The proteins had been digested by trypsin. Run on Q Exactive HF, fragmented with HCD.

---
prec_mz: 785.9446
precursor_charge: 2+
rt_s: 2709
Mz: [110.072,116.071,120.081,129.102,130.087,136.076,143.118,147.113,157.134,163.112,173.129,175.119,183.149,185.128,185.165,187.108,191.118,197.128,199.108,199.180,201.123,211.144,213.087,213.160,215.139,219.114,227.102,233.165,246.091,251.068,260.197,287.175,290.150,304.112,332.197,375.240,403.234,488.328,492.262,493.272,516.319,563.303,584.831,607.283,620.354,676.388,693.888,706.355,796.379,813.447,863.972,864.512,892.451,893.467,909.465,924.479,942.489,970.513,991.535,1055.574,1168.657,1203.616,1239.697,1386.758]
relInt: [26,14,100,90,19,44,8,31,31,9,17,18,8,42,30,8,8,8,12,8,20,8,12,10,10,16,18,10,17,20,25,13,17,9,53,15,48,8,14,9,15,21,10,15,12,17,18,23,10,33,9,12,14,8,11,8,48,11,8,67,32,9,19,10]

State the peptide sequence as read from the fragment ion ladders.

Precursor m/z = 785.9446, charge = 2+, neutral mass = 1569.875 Da.

y ladder as read from the C-terminus, with water plus a proton (19.018) as the base:
y1 147.113: +128.095 = K
y2 260.197: +113.084 = L/I
y ion 563.303: +303.106 = an unassigned stretch
y ion 676.388: +113.085 = L/I
y ion 813.447: +137.059 = H
y ion 942.489: +129.042 = E
y ion 1055.574: +113.085 = L/I
y ion 1168.657: +113.083 = L/I
y ion 1239.697: +71.040 = A
y ion 1386.758: +147.061 = F
From the final y ion to the whole peptide (MH+): 184.12 = a gap consistent with A + L/I

b series, N-terminal end first, starting from the mass of a proton (1.007):
b2 185.128: +184.121 = a gap consistent with A + L/I
b3 332.197: +147.069 = F
b4 403.234: +71.037 = A
b5 516.319: +113.085 = L/I

Result: (184.121 Da)FALLEHL(303.106 Da)LK, incomplete where a mass is shown. I and L are not distinguished.

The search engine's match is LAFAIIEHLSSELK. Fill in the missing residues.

The gap of 184.121 is LA, calculated 184.121.
The gap of 303.106 is SSE, calculated 303.107.
Total: 1569.877 Da calculated, 1569.875 Da from the precursor.

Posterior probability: 0.99
Fragment ions:
ion	m/z
imm F	120.081
y1-H2O	129.102
y9	1055.574
b3	332.197
b4	403.234
y8	942.489
b2	185.128
y7	813.447
y10	1168.657
y1	147.113
a2	157.134
imm H	110.072
y2	260.197
y5	563.303
int LS	201.123
y11	1239.697
y1-NH3	130.087
y12^2	693.888
y6	676.388
int AFA	290.150
int LS-CO	173.129
int AF	219.114
a4	375.240
b5	516.319
y11^2	620.354
y10^2	584.831
y12	1386.758
int SSE	304.112
int AF-CO	191.118
y8-H2O	924.479